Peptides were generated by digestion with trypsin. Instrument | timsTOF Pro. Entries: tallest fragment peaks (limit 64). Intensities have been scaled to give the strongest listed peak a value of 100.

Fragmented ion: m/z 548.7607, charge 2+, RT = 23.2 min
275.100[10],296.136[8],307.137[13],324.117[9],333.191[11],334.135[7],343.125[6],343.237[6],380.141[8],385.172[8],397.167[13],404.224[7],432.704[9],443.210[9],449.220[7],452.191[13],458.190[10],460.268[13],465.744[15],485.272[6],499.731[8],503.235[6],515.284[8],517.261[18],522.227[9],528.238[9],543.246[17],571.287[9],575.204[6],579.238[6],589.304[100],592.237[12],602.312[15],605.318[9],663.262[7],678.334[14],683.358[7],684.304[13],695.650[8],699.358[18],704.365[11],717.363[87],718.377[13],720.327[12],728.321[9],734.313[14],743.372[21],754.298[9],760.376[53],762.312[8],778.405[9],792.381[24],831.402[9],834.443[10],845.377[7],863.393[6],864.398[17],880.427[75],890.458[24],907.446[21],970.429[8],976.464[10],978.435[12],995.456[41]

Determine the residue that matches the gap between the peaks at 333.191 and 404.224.
It works out to 71.033, which fits alanine (A) (residue mass 71.037).

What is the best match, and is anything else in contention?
{"TDYQANAWK": 0.90}

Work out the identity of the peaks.
y2 +WK 333.191, y3 +A 404.224, y5 +AN 589.304, y6 +Q 717.363, y7 +Y 880.427, y8 +D 995.456, b3 +TDY 380.141, b5 +QA 579.238, y7-NH3 863.393, y8-NH3 978.435